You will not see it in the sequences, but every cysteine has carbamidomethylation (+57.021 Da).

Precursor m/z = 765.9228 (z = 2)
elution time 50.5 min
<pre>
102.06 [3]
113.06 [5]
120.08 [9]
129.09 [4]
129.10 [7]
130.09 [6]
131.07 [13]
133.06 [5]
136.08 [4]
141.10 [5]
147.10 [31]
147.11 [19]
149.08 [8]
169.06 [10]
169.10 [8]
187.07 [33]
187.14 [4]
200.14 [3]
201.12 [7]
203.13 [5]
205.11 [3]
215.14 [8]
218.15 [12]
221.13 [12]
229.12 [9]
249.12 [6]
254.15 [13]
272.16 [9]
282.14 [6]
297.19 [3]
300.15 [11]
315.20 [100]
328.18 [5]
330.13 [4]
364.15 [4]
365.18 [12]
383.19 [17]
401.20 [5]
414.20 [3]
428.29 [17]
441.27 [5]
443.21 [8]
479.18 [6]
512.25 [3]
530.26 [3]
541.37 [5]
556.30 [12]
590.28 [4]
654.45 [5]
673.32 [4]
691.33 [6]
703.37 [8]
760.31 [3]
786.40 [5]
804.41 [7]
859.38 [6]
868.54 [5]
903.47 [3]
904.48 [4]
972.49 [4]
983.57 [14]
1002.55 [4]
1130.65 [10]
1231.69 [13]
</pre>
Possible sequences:
1) EGITFDDVLLIPAK [99%]
Modifications: none; Chemical formula: C71H115N15O22; Cleavages seen: 11 of 13; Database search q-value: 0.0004; Neutral mass: 1529.831 Da; Order not shown by the fragments: E1-G2, D7-V8
Peak annotations:
ion	m/z
a1	102.06
F immonium	120.08
y1-H2O	129.10
y1-NH3	130.09
int PA-CO	141.10
y1	147.11
b2-H2O	169.06
int PA	169.10
b2	187.07
int IT-CO	187.14
y2-H2O	200.14
y2-NH3	201.12
int IT	215.14
y2	218.15
int TF-CO	221.13
int TF	249.12
a3	272.16
b3-H2O	282.14
y3-H2O	297.19
b3	300.15
y3	315.20
int DVL	328.18
int DDV	330.13
int TFD	364.15
b4-H2O	383.19
b4	401.20
y4	428.29
int DVLL	441.27
int DDVL	443.21
int TFDD	479.18
b5-H2O	530.26
y5	541.37
y6	654.45
b7-H2O	760.31
b8-H2O	859.38
y8	868.54
y9	983.57
y10	1130.65
y11	1231.69

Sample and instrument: Digestion was done with trypsin. Setup: Q Exactive HF, HCD.